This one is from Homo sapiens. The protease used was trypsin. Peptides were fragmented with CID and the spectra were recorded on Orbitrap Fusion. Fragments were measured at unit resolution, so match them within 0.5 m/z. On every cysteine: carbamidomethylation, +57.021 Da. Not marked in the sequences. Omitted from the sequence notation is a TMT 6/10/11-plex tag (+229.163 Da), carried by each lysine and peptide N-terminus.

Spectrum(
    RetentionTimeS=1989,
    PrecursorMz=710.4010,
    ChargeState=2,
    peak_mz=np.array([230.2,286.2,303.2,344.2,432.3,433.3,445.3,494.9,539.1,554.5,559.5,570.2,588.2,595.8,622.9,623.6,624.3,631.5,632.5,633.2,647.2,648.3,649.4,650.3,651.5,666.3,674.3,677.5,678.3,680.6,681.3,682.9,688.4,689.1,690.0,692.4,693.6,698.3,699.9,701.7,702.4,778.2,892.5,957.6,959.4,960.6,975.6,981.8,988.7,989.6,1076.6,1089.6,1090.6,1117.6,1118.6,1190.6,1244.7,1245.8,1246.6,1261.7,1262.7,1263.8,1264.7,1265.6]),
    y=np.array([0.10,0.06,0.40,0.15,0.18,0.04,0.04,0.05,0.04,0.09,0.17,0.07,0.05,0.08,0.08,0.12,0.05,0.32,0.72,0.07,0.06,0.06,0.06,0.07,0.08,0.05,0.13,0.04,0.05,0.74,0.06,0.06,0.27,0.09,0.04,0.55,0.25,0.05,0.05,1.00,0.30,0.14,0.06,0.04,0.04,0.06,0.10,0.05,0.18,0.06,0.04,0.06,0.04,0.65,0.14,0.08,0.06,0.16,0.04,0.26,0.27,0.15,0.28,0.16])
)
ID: NTGKEEQR
Confidence in the match: 90%
Modifications: only the fixed ones
Molecular formula: C53[13C]8H104N16[15N]2O20
Calculated mass: 1418.7883 Da
Mass error: -0.6 ppm
Share of listed intensity explained: 36%
Bond coverage: 5 of 7
From protein: Ribonucleoside-diphosphate reductase large subunit (RRM1, P23921)
Neutral mass: 1418.787 Da
Order taken from the database: G3-E5
Assigned peaks:
- prec-H2O(2+), 701.7
- b(6), 1117.6
- y(2), 303.2
- b(5), 988.7
- y(3), 432.3
- b(6)(2+), 559.5
- b(7), 1245.8
- b(1), 344.2
- b(6) iso1, 1118.6
- b(7)(2+), 623.6
- y(6), 975.6
- b(5) iso1, 989.6
- a(5), 960.6
- y(2)-NH3, 286.2
- y(7), 1076.6
- b(2), 445.3
- y(6)-H2O, 957.6
- b(7) iso1, 1246.6
- y(3) iso1, 433.3